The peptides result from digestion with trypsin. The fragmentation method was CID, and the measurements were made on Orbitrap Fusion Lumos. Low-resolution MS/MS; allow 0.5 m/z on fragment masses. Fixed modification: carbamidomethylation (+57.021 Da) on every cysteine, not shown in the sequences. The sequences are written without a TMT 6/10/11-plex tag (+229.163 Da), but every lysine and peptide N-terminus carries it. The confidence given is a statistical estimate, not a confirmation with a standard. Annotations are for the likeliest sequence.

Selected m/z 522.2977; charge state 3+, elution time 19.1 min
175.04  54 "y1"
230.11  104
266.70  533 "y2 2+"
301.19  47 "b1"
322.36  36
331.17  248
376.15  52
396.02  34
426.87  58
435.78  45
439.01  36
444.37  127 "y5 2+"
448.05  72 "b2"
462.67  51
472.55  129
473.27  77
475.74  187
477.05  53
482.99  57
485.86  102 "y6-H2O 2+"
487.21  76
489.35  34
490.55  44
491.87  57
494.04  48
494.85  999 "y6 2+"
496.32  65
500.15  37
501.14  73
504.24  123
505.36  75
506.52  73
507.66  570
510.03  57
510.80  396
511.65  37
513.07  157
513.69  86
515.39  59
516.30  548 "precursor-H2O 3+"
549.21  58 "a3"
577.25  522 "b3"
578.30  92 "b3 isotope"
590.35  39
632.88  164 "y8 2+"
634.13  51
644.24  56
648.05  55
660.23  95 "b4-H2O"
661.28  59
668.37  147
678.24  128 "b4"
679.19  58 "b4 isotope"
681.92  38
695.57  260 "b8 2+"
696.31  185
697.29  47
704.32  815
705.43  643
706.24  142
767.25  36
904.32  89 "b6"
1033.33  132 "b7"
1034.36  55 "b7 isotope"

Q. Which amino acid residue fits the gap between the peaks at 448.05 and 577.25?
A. The difference is 129.20, which corresponds to glutamate (E), residue mass 129.04.

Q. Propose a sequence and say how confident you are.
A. AFETPEEKR
Confidence in the match: very strong
Next best: none

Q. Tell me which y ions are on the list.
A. y1, y2, y5, y6 and y8.